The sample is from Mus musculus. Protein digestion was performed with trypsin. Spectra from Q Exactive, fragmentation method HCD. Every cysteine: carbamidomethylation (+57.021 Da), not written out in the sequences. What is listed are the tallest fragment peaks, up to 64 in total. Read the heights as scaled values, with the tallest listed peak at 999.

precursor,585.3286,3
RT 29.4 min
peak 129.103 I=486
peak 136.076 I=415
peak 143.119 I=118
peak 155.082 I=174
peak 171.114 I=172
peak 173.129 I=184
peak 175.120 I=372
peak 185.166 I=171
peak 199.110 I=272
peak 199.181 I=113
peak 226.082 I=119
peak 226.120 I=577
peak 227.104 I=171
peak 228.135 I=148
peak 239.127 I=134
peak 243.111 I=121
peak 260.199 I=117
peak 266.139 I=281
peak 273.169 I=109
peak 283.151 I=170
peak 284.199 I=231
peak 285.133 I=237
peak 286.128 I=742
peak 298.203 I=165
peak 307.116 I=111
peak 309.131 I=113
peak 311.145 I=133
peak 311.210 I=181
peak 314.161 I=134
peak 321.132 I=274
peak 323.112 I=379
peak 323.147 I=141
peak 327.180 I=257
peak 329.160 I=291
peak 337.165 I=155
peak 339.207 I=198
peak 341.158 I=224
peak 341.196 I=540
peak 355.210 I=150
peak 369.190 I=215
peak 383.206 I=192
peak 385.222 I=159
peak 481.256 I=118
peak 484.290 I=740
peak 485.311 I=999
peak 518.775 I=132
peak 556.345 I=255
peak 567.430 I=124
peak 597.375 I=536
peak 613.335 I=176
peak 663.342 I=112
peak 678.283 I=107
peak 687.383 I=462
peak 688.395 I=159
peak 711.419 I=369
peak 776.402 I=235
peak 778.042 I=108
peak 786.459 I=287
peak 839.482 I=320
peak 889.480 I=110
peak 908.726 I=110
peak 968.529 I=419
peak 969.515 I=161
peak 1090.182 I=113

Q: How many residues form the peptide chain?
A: Residue count: 16.

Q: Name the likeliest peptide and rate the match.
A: DRIVLNQEVMAPGAIK
Probability correct: 0.99

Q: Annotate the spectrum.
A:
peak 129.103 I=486 y1-H2O
peak 136.076 I=415 unassigned
peak 143.119 I=118 unassigned
peak 155.082 I=174 unassigned
peak 171.114 I=172 unassigned
peak 173.129 I=184 unassigned
peak 175.120 I=372 unassigned
peak 185.166 I=171 unassigned
peak 199.110 I=272 unassigned
peak 199.181 I=113 unassigned
peak 226.082 I=119 unassigned
peak 226.120 I=577 APG internal
peak 227.104 I=171 unassigned
peak 228.135 I=148 unassigned
peak 239.127 I=134 unassigned
peak 243.111 I=121 unassigned
peak 260.199 I=117 y2
peak 266.139 I=281 unassigned
peak 273.169 I=109 unassigned
peak 283.151 I=170 unassigned
peak 284.199 I=231 unassigned
peak 285.133 I=237 unassigned
peak 286.128 I=742 unassigned
peak 298.203 I=165 unassigned
peak 307.116 I=111 unassigned
peak 309.131 I=113 unassigned
peak 311.145 I=133 unassigned
peak 311.210 I=181 unassigned
peak 314.161 I=134 unassigned
peak 321.132 I=274 unassigned
peak 323.112 I=379 unassigned
peak 323.147 I=141 unassigned
peak 327.180 I=257 unassigned
peak 329.160 I=291 unassigned
peak 337.165 I=155 unassigned
peak 339.207 I=198 PGAI internal
peak 341.158 I=224 unassigned
peak 341.196 I=540 unassigned
peak 355.210 I=150 unassigned
peak 369.190 I=215 unassigned
peak 383.206 I=192 unassigned
peak 385.222 I=159 b3
peak 481.256 I=118 unassigned
peak 484.290 I=740 b4
peak 485.311 I=999 y5
peak 518.775 I=132 unassigned
peak 556.345 I=255 y6
peak 567.430 I=124 unassigned
peak 597.375 I=536 b5
peak 613.335 I=176 unassigned
peak 663.342 I=112 unassigned
peak 678.283 I=107 unassigned
peak 687.383 I=462 y7
peak 688.395 I=159 unassigned
peak 711.419 I=369 b6
peak 776.402 I=235 unassigned
peak 778.042 I=108 unassigned
peak 786.459 I=287 y8
peak 839.482 I=320 b7
peak 889.480 I=110 unassigned
peak 908.726 I=110 unassigned
peak 968.529 I=419 b8
peak 969.515 I=161 unassigned
peak 1090.182 I=113 unassigned

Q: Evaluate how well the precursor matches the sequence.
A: Referenced to the computed m/z of 585.3258, the error is +4.7 ppm.

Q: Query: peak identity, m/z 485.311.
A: Assignment for m/z 485.311: y5, i.e. the last 5 residues (PGAIK), charge 1+.

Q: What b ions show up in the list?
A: b3, b4, b5, b6, b7 and b8.